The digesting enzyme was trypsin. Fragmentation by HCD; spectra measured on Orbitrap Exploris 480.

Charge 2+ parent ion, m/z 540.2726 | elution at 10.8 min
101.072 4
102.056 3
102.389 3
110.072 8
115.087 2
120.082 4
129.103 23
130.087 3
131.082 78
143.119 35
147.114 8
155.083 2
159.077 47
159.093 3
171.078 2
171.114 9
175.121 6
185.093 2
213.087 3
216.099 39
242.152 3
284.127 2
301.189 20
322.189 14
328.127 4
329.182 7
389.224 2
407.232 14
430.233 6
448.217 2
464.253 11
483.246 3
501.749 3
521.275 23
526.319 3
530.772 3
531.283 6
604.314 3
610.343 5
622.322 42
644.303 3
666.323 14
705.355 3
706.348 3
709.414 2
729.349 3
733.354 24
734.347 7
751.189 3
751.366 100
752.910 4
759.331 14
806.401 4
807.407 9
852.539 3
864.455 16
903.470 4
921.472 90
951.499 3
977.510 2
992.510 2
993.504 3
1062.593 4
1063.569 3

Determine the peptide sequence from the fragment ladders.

The uncharged mass of the precursor at m/z 540.2726 (2+) is 1078.531 Da.

y ladder, starting at 19.018 for water plus a proton, read from the C-terminus:
y1 147.114: +128.096 = K
y3 407.232: +260.118 = tentatively L/I + M(+15.99), or P + Y, order unknown
y4 464.253: +57.021 = G
y5 521.275: +57.022 = G
y6 622.322: +101.047 = T
y7 751.366: +129.044 = E
y8 864.455: +113.089 = L/I
y9 921.472: +57.017 = G
y10 992.510: +71.038 = A
Mass difference, last y ion to MH+: 87.03 = S

Start at 1.007 (a proton) and follow the b series from the N-terminus:
b2 159.077: +158.070 = tentatively A + S, or G + T, order unknown
b3 216.099: +57.022 = G
b4 329.182: +113.083 = L/I

Sequence with mass gaps: SAGLETGG{260.118}K. L = Leu or Ile.

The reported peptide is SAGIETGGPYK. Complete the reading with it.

260.118 = PY (calculated 260.116)
Whole peptide: calculated 1078.529 Da, measured 1078.531.

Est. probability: 0.99
Fragment assignments: y7+ = 751.366; y9+ = 921.472; a2+ = 131.082; b2+ = 159.077; y6+ = 622.322; b3+ = 216.099; internal GI-CO = 143.119; y7-H2O+ = 733.354; y5+ = 521.275; y1-H2O+ = 129.103; a4+ = 301.189; y8+ = 864.455; y3+ = 407.232; y4+ = 464.253; internal GI = 171.114; y1+ = 147.114; b4+ = 329.182; y9-H2O+ = 903.470; y1-NH3+ = 130.087; Imm-E = 102.056; internal AGI = 242.152; y6-H2O+ = 604.314; internal GP = 155.083; y10+ = 992.510